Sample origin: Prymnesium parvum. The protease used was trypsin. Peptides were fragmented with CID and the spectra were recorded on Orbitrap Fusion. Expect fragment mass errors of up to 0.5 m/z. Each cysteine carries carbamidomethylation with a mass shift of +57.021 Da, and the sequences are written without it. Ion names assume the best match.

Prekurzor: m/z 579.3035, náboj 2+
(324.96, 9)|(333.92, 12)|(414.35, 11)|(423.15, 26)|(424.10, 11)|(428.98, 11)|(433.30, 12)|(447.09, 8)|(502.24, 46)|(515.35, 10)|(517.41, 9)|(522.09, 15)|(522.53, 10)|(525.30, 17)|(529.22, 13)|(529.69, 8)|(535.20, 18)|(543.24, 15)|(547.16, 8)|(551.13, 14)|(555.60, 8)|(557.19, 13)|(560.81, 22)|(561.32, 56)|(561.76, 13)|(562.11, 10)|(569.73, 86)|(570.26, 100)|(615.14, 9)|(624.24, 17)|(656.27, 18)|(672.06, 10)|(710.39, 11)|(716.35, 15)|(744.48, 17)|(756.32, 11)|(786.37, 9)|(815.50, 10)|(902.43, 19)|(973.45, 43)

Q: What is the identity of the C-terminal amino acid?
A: Lysine, symbol K.

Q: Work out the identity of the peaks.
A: 502.24 y4, 744.48 y6, 815.50 y7, 902.43 y8, 973.45 y9, 414.35 b5, 543.24 b6, 656.27 b7, 525.30 b6-H2O, 570.26 precursor-H2O^2+

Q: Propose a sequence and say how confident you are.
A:
- IAASAELPEEK [near certain]

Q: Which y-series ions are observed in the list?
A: y4, y6, y7, y8 and y9.

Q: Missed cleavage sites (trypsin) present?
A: No site was missed.